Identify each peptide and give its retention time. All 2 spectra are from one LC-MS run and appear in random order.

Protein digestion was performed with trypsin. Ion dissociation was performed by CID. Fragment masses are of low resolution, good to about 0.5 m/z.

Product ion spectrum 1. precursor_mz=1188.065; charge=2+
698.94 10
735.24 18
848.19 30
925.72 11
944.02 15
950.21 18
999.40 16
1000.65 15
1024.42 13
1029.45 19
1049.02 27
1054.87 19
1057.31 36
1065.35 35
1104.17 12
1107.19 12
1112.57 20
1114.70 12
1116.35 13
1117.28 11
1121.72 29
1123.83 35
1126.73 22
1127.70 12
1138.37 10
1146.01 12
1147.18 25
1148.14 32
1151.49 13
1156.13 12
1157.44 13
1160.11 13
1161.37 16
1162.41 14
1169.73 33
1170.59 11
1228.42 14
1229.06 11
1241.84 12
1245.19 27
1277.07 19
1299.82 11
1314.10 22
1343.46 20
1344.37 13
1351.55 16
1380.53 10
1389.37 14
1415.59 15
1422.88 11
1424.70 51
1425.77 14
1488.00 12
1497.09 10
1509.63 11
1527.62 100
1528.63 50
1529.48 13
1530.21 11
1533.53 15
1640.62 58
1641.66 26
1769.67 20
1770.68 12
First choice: MLGQTPTKEELDAIIEEVDED
Probability: 0.99
Fragment annotation:
698.94 10 none
735.24 18 y6
848.19 30 y7
925.72 11 none
944.02 15 none
950.21 18 none
999.40 16 none
1000.65 15 none
1024.42 13 none
1029.45 19 none
1049.02 27 none
1054.87 19 none
1057.31 36 b19++ or y19-H2O++
1065.35 35 none
1104.17 12 none
1107.19 12 none
1112.57 20 none
1114.70 12 none
1116.35 13 none
1117.28 11 none
1121.72 29 none
1123.83 35 none
1126.73 22 none
1127.70 12 none
1138.37 10 none
1146.01 12 none
1147.18 25 y10
1148.14 32 none
1151.49 13 none
1156.13 12 none
1157.44 13 none
1160.11 13 none
1161.37 16 none
1162.41 14 none
1169.73 33 none
1170.59 11 none
1228.42 14 b11
1229.06 11 none
1241.84 12 none
1245.19 27 none
1277.07 19 none
1299.82 11 none
1314.10 22 none
1343.46 20 b12
1344.37 13 b12 M+1
1351.55 16 none
1380.53 10 none
1389.37 14 y12
1415.59 15 none
1422.88 11 none
1424.70 51 none
1425.77 14 none
1488.00 12 none
1497.09 10 none
1509.63 11 b14-H2O
1527.62 100 b14
1528.63 50 b14 M+1
1529.48 13 none
1530.21 11 none
1533.53 15 none
1640.62 58 b15
1641.66 26 b15 M+1
1769.67 20 b16
1770.68 12 b16 M+1
Retention time: 84.7 min

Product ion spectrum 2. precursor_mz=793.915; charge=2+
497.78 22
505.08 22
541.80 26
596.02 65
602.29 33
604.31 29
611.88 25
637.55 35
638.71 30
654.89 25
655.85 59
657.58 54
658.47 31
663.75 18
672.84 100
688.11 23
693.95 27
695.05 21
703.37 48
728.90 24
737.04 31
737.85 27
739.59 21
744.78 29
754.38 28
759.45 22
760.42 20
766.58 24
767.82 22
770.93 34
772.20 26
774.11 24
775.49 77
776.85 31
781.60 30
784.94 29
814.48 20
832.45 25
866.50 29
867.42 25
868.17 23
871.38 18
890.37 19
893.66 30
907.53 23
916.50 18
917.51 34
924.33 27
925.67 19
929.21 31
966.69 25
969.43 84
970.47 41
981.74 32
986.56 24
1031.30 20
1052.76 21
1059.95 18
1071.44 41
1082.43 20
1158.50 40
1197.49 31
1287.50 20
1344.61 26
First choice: IEFDICYTSVLKR
Probability: 0.99
Fragment annotation:
497.78 22 none
505.08 22 b4
541.80 26 y9++
596.02 65 none
602.29 33 y5
604.31 29 none
611.88 25 none
637.55 35 none
638.71 30 none
654.89 25 none
655.85 59 none
657.58 54 none
658.47 31 none
663.75 18 none
672.84 100 y11++
688.11 23 none
693.95 27 none
695.05 21 none
703.37 48 y6
728.90 24 none
737.04 31 none
737.85 27 none
739.59 21 none
744.78 29 none
754.38 28 none
759.45 22 none
760.42 20 none
766.58 24 none
767.82 22 none
770.93 34 none
772.20 26 none
774.11 24 none
775.49 77 none
776.85 31 none
781.60 30 none
784.94 29 precursor-H2O++
814.48 20 none
832.45 25 none
866.50 29 y7
867.42 25 none
868.17 23 none
871.38 18 none
890.37 19 none
893.66 30 none
907.53 23 none
916.50 18 none
917.51 34 none
924.33 27 none
925.67 19 none
929.21 31 none
966.69 25 none
969.43 84 y8
970.47 41 y8 M+1
981.74 32 none
986.56 24 none
1031.30 20 none
1052.76 21 none
1059.95 18 none
1071.44 41 none
1082.43 20 y9
1158.50 40 none
1197.49 31 y10
1287.50 20 none
1344.61 26 y11
Retention time: 66.2 min